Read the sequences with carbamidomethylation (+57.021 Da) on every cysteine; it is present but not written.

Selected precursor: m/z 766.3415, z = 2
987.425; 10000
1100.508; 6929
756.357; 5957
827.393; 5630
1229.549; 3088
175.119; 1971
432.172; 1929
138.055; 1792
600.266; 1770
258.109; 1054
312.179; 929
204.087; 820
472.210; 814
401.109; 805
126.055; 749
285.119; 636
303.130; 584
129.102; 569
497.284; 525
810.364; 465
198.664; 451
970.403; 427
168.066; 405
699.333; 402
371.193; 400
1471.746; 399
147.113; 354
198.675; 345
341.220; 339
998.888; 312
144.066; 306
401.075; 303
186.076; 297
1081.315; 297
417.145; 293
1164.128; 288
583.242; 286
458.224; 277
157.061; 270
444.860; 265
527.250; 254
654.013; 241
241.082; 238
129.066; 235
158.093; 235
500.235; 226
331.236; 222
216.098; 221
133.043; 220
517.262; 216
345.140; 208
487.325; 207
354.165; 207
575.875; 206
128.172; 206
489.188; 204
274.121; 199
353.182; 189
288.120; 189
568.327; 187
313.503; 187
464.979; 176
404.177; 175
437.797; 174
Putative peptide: SSQELCAGVQCHR (confidence 99%)
Mods: only the fixed ones; Molecular formula: C59H98N22O22S2; Monoisotopic mass: 1530.6667 Da; Measured neutral mass: 1530.668 Da; Residues the ladder does not order: S1-Q3
What each peak is: 175.119 (y1), 312.179 (y2), 472.210 (y3), 600.266 (y4), 699.333 (y5), 756.357 (y6), 827.393 (y7), 987.425 (y8), 1100.508 (y9), 1229.549 (y10), 303.130 (b3), 432.172 (b4), 158.093 (y1-NH3), 583.242 (y4-NH3), 810.364 (y7-NH3), 970.403 (y8-NH3), 157.061 (b2-H2O), 285.119 (b3-H2O), 527.250 (b5-H2O), 404.177 (a4), 129.066 (internal AG), 216.098 (internal SQ), 258.109 (internal QE), 274.121 (internal LC), 345.140 (internal SQE), 353.182 (internal QEL-H2O), 371.193 (internal QEL), 458.224 (internal SQEL), 133.043 (imm C(cam))

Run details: Taxon: Schistosoma mansoni. Recorded for this sample: material: esophageal fragment; time: adult, 45 days after mouse infection. The peptides result from digestion with trypsin.